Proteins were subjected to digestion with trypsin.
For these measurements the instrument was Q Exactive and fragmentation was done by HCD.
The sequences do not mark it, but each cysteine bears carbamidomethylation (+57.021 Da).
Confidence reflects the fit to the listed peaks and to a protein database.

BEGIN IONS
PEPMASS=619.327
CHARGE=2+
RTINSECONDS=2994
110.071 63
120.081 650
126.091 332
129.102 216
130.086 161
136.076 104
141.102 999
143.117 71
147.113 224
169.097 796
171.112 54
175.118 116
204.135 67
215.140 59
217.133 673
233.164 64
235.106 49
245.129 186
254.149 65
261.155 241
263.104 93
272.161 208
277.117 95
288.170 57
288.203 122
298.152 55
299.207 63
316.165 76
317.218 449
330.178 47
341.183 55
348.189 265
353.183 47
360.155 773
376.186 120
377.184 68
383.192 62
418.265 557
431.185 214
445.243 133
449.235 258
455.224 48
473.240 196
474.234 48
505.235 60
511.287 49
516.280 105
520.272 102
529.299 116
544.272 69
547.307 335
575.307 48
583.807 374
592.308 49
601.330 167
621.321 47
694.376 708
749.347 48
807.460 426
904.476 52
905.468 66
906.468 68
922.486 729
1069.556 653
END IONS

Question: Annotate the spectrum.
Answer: 120.081: Imm-F, 126.091: Imm-K(ac)-NH3, 129.102: y1-H2O, 130.086: y1-NH3, 141.102: a2, 143.117: Imm-K(ac), 147.113: y1, 169.097: b2, 217.133: int. PF-CO, 235.106: int. FD-CO, 245.129: int. PF, 254.149: int. TK[+42.0106]-H2O, 263.104: int. FD, 272.161: int. TK[+42.0106], 277.117: int. FE, 288.170: a3, 298.152: b3-H2O, 299.207: y2-H2O, 316.165: b3, 317.218: y2, 360.155: int. PFD, 376.186: int. FDL, 418.265: y3, 473.240: int. PFDL, 516.280: a5, 529.299: y4-H2O, 544.272: b5, 547.307: y4, 583.807: y9^2, 694.376: y5, 749.347: int. PFDLFE, 807.460: y6, 904.476: y7-H2O, 905.468: y7-NH3, 906.468: y7-NH3 isotope, 922.486: y7, 1069.556: y8

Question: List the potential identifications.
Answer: APFDLFETK[+42.0106]K
Probability: 0.90

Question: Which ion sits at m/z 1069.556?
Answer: m/z 1069.556 is assigned as y8, that is, the last 8 residues (FDLFETKK), charge 1+.

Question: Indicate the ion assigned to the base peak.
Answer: m/z 141.102 is labelled a2, which refers to the first 2 residues (AP), charge 1+, minus CO.